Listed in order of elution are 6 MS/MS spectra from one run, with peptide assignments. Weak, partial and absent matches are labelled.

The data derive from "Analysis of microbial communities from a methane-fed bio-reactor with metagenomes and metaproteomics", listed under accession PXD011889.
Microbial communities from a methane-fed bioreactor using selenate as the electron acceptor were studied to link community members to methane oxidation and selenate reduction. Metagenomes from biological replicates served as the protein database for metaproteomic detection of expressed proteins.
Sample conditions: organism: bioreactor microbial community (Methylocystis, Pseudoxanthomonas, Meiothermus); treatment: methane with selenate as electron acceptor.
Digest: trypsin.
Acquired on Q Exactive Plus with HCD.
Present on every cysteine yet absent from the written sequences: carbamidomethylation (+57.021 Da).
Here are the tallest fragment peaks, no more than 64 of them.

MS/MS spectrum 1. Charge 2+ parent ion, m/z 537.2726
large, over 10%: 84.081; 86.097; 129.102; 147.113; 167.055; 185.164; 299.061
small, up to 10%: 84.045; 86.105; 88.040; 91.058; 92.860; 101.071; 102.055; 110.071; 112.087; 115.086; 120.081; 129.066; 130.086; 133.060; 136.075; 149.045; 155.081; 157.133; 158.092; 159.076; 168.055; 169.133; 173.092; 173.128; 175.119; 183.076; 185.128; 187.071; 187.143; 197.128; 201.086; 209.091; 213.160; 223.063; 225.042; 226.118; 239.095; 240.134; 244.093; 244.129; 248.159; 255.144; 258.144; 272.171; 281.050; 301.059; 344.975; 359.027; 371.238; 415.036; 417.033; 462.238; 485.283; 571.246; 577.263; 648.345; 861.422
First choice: (-17.03)-QADKYNVPR
Certainty: 85%
Lower-ranked matches: none
Calculated mass: 1072.5302 Da | Order taken from the database: Q1-A2, D3-K4
Annotated peaks: {"y1": 175.119, "y2": 272.171, "y3": 371.238, "y4": 485.283, "y5": 648.345, "b2": 183.076, "y1-NH3": 158.092, "y2-NH3": 255.144, "b5-H2O": 571.246, "a1": 84.045, "a2": 155.081, "immonium K-NH3": 84.081, "immonium D": 88.040, "immonium Q": 101.071, "immonium R-NH3": 112.087, "immonium Y": 136.075}

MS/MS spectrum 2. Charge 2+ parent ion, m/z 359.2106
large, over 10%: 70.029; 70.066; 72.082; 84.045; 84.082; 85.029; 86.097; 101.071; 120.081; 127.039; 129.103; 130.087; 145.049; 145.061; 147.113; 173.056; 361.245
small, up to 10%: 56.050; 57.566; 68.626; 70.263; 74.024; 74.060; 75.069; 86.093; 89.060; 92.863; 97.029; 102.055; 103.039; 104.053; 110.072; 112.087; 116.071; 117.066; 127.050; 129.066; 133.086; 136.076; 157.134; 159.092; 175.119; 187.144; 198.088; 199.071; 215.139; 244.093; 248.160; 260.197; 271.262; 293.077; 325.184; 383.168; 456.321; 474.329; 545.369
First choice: DGALTLK
Certainty: 75%
Lower-ranked matches: none
Annotated peaks: {"y1": 147.113, "y2": 260.197, "y3": 361.245, "y4": 474.329, "y5": 545.369, "b2": 173.056, "b3": 244.093, "y1-H2O": 129.103, "y1-NH3": 130.087, "y4-H2O": 456.321, "a2": 145.061, "immonium T": 74.060, "immonium K-NH3": 84.082, "immonium L/I": 86.097}

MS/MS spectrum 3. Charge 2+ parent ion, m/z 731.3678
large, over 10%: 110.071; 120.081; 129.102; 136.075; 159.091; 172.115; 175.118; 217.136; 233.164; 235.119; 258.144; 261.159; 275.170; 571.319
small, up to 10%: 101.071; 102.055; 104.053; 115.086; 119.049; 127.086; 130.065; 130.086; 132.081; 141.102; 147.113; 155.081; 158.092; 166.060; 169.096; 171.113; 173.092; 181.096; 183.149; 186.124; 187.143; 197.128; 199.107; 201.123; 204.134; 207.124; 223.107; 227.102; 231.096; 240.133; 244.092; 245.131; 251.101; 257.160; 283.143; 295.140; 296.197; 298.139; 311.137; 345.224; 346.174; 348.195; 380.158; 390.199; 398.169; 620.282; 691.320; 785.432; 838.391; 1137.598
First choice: LFYSLFATEDQK
Certainty: 90%
Lower-ranked matches: none
Calculated mass: 1460.7187 Da | Order taken from the database: L1-F2, Y3-L5, T8-E9
Annotated peaks: {"y1": 147.113, "y2": 275.170, "y3": 390.199, "y5": 620.282, "y6": 691.320, "y7": 838.391, "b2": 261.159, "y1-H2O": 129.102, "y1-NH3": 130.086, "y2-H2O": 257.160, "y2-NH3": 258.144, "a2": 233.164, "AT-H2O internal": 155.081, "AT internal": 173.092, "SL internal": 201.123, "YS-CO internal": 223.107, "TE internal": 231.096, "DQ internal": 244.092, "YS internal": 251.101, "FY-CO internal": 283.143, "FY internal": 311.137, "FYS-H2O internal": 380.158, "FYS internal": 398.169, "immonium Q": 101.071, "immonium E": 102.055, "immonium F": 120.081, "immonium Y": 136.075}

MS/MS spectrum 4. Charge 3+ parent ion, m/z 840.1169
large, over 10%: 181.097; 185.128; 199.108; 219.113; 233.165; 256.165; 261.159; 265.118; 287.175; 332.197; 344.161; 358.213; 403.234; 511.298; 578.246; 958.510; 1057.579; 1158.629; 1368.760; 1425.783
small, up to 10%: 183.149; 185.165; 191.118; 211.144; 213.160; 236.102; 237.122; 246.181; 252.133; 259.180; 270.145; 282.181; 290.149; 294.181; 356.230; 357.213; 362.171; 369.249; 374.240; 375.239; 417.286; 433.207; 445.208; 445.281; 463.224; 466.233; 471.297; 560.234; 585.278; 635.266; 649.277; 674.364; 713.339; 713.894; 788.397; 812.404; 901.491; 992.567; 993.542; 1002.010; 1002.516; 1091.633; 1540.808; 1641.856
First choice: unassigned

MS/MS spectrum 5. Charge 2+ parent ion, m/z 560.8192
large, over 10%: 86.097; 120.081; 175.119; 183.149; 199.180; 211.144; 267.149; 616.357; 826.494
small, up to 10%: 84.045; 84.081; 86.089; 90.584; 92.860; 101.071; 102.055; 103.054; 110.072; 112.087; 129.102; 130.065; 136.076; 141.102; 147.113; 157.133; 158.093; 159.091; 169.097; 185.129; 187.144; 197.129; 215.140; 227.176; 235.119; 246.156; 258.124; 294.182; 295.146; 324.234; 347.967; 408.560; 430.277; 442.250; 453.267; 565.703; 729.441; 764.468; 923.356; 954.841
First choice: FFPLWALAR
Certainty: 90%
Lower-ranked matches: none
Calculated mass: 1119.6229 Da | Order taken from the database: A6-L7
Annotated peaks: {"y1": 175.119, "y2": 246.156, "y4": 430.277, "y5": 616.357, "y6": 729.441, "y7": 826.494, "b2": 295.146, "y1-NH3": 158.093, "a2": 267.149, "AL-CO internal": 157.133, "PL-CO internal": 183.149, "AL internal": 185.129, "PL internal": 211.144, "WA internal": 258.124, "immonium L/I": 86.097, "immonium R-NH3": 112.087, "immonium F": 120.081, "immonium W": 159.091}

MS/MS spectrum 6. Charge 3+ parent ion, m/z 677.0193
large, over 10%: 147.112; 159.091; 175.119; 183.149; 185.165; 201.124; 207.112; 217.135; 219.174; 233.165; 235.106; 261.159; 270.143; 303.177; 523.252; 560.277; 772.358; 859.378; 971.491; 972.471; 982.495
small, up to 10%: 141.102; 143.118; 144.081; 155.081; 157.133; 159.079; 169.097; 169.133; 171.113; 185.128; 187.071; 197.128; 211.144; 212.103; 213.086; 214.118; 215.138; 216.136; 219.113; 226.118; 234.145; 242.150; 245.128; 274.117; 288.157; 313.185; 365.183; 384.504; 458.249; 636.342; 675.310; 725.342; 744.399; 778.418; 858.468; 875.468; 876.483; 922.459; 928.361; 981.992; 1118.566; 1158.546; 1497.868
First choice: SSIVAAALASWLSPDAADQR
Certainty: 98%
Lower-ranked matches: none
Calculated mass: 2028.0276 Da | Order taken from the database: S2-I3, V4-S10, A17-D18
Annotated peaks: {"y1": 175.119, "y2": 303.177, "y4++": 245.128, "y5": 560.277, "y6": 675.310, "y7": 772.358, "y8": 859.378, "y9": 972.471, "y10": 1158.546, "y19++": 971.491, "b3": 288.157, "b3-H2O": 270.143, "AAA internal": 214.118, "VAA internal": 242.150, "VAAA internal": 313.185, "immonium W": 159.091}